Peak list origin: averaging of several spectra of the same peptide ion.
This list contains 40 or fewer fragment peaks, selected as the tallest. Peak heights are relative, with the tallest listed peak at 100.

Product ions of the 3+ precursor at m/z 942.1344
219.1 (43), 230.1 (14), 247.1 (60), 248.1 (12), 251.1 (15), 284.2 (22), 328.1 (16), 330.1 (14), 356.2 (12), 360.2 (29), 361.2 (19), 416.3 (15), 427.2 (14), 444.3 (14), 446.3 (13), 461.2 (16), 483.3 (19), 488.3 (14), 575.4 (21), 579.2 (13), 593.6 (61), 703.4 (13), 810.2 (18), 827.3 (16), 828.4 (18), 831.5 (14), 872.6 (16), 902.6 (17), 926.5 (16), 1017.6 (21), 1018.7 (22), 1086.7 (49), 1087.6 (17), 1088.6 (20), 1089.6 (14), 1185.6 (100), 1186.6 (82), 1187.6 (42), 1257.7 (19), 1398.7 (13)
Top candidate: FVLLTSGATVADYN[+0.9840]DAPADAQQSEVLK
How sure: 0.90
Modified residues: deamidation on N14 | Elemental formula: C124H194N30O45 | Explained intensity: 57% | Bonds covered: 11 of 26 | Protein: Isoleucine--tRNA ligase (ileS, P00956) | Organism: Escherichia coli | Stretches of unproven order: F1-V2, L4-A8, T9-A16, E24-K27
Labelled peaks: 219.1 (a2), 247.1 (b2), 360.2 (b3), 416.3 (y7(2+)), 488.3 (y4), 575.4 (y5), 593.6 (y11(2+)), 703.4 (y6), 831.5 (y7), 872.6 (b9-H2O), 902.6 (y8), 1017.6 (y9), 1018.7 (y19(2+)), 1088.6 (y10), 1089.6 (y10 M+1), 1185.6 (y11), 1186.6 (y11 M+1)

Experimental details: Sample: Escherichia coli. Spectra were acquired by HCD fragmentation. Fragment tolerance: 0.5 m/z.